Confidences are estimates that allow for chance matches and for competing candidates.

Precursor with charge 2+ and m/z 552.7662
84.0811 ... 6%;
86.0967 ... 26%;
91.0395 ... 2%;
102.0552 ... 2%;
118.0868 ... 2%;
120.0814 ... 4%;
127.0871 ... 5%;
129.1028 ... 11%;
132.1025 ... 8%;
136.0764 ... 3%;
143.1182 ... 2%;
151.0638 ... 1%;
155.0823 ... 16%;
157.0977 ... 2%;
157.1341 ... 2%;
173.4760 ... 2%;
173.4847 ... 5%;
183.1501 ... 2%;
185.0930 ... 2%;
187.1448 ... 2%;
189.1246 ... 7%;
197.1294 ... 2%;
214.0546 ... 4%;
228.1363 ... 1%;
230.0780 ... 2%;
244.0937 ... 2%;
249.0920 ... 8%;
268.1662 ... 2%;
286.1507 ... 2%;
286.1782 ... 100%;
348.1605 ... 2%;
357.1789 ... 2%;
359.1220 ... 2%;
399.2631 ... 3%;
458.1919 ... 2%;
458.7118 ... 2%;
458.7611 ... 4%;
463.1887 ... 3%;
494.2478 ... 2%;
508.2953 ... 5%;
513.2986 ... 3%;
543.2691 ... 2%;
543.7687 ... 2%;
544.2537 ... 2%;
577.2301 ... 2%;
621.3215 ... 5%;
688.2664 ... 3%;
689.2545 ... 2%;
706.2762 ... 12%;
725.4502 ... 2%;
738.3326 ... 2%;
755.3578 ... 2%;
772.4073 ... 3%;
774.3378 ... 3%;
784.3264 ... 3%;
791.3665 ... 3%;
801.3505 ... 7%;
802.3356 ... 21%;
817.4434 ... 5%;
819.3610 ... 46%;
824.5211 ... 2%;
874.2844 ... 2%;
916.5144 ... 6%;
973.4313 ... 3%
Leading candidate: TM[+15.9949]VDNELPGL
ID confidence: 99%
Chemical formula: C46H77N11O18S
Calculated mass: 1103.5169 Da
Precursor mass error: +0.9 ppm
Explained intensity: 74%
Cleavages seen: 8 of 9
Source protein: DNA-directed RNA polymerase II subunit RPB1 (POLR2A, P24928)
Organism: Homo sapiens
Fragment assignments: 286.1782 (y3+), 819.3610 (b7+), 86.0967 (immonium L/I), 802.3356 (b7-NH3+), 155.0823 (int PG), 706.2762 (b6+), 132.1025 (y1+), 249.0920 (b2+), 801.3505 (b7-H2O+), 189.1246 (y2+), 127.0871 (int PG-CO), 791.3665 (a7+), 973.4313 (b9+), 463.1887 (b4+), 688.2664 (b6-H2O+), 399.2631 (y4+), 543.7687 (p-H2O++), 689.2545 (b6-NH3+), 544.2537 (p-NH3++), 348.1605 (b3+), 244.0937 (int NE), 359.1220 (int DNE), 102.0552 (immonium E), 577.2301 (b5+), 185.0930 (b2-CH4SO+), 230.0780 (int DN), 357.1789 (int NEL), 268.1662 (y3-H2O+), 458.1919 (int VDNE), 755.3578 (b7-CH4SO+)

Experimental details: Taxon: Homo sapiens. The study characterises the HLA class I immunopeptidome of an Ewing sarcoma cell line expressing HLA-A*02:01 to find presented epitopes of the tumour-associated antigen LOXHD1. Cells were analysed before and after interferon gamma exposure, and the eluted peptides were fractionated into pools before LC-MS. The sample: run type: fraction series; strain: SK-N-MC expressing HLA-A*02:01; material: cells; health: Ewing sarcoma; treatment: interferon gamma; dose: 100 IU/mL; time: 24 h; extract: HLA class I peptides (bb7.2 immunoprecipitation); fraction: 2. No protease was used to prepare these peptides. Acquisition details: instrument Orbitrap Fusion, fragmentation HCD.